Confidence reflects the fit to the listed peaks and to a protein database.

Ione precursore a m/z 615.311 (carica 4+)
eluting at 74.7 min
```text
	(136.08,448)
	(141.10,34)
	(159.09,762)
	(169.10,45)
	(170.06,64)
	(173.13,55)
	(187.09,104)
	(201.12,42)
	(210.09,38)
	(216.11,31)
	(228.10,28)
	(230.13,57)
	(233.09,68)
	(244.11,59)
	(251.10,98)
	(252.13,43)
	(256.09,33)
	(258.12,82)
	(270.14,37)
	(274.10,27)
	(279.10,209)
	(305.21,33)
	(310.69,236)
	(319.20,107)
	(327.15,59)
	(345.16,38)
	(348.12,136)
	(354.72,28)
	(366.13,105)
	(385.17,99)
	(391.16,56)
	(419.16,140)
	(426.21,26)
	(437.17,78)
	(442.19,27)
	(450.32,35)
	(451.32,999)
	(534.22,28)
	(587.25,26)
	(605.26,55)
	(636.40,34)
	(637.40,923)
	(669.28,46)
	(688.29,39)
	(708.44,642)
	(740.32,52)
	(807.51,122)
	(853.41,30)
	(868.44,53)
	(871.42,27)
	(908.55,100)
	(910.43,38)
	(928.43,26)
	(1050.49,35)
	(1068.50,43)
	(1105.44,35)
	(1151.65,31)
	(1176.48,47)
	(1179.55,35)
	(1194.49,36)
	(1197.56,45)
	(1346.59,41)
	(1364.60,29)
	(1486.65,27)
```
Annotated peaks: y(1)+ at 451.32, y(2)+ at 637.40, imm W at 159.09, y(3)+ at 708.44, imm Y at 136.08, y(2)-NH3++ at 310.69, b(2)+ at 279.10, b(4)-H2O+ at 419.16, b(3)-H2O+ at 348.12, y(4)+ at 807.51, y(2)++ at 319.20, b(3)+ at 366.13, y(5)+ at 908.55, int PATD at 385.17, a(2)+ at 251.10, int AW at 258.12, b(4)+ at 437.17, int GWT-H2O at 327.15, int GW at 244.11, int AW-CO at 230.13, int TV-CO at 173.13, b(6)+ at 605.26, b(13)-H2O+ at 1176.48, int AP at 169.10, int PAT-H2O at 252.13, int TV at 201.12, b(15)-H2O+ at 1346.59, b(7)-H2O+ at 688.29, int GWT at 345.16, int PAT at 270.14, b(13)+ at 1194.49, b(12)-H2O+ at 1105.44, int AP-CO at 141.10, int DSA-H2O at 256.09, cleaved tag at 305.21, int GW-CO at 216.11, y(7)+ at 1151.65, b(15)+ at 1364.60, b(5)+ at 534.22, y(3)++ at 354.72, int DSA at 274.10, int PATDG at 442.19, b(6)-H2O+ at 587.25
Call: YDSAPATDGSGTALGWTVAWK[TMTpro]
Match confidence: near certain, 99%
Competing matches: none in contention
Molecular formula: C105[13C]7H165N25[15N]2O35
Calculated mass: 2457.2137 Da
Matched intensity: 87%
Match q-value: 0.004
Protein's organism: Streptomyces avidinii
Precursor neutral mass: 2457.215 Da
Order taken from the database: Y1-D2, T7-A13

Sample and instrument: Source species: Mus musculus. Experimental condition: extract: streptavidin-enriched biotinylated proteins; fraction: fraction 5. Proteins were cut into peptides with trypsin. Ion dissociation was performed by HCD.